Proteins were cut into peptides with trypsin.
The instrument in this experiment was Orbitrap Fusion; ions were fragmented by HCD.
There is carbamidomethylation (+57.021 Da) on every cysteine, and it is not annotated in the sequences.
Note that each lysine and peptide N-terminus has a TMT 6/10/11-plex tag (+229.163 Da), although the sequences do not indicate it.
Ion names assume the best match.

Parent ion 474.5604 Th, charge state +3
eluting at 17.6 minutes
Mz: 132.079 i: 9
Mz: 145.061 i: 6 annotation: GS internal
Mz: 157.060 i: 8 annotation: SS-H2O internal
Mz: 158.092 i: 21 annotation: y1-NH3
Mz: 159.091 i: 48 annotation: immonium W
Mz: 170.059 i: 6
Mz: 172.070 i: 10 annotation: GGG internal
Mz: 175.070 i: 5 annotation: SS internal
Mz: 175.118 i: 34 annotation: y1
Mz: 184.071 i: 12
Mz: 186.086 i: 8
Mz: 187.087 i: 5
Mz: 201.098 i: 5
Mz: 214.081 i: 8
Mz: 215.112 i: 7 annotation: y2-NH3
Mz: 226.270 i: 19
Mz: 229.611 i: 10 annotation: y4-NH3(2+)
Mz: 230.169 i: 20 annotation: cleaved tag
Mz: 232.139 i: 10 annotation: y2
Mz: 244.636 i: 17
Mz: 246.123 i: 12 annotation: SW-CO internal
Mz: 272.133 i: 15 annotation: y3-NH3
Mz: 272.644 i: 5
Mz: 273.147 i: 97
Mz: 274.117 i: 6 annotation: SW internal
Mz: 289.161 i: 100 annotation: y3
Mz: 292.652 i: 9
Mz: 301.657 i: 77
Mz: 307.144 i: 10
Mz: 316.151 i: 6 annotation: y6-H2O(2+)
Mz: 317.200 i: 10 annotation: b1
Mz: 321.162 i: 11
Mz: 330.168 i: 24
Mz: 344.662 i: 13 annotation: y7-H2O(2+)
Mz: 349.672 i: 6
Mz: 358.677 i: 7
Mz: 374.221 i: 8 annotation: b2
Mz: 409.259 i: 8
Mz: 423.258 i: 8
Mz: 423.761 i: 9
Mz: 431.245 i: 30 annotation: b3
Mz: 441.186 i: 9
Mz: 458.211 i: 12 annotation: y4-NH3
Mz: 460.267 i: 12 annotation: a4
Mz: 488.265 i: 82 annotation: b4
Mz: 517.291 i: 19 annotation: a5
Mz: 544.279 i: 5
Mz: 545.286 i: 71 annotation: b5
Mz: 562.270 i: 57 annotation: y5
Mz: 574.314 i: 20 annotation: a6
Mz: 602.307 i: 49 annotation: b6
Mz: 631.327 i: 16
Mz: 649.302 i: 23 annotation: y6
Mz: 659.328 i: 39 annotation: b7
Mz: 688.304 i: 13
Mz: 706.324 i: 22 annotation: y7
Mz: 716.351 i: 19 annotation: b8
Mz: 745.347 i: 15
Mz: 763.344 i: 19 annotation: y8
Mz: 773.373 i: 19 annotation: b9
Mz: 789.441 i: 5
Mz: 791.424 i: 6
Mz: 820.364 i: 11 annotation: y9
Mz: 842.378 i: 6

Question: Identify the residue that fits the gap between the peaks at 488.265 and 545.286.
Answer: Spacing 57.021 -> glycine (G), residue mass 57.021.

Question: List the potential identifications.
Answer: SGGGGGGGGSSWGGR (prob. 0.99)

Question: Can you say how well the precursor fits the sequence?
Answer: The calculated m/z is 474.5622, so the error is -3.7 ppm.

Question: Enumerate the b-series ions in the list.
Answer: b1, b2, b3, b4, b5, b6, b7, b8 and b9.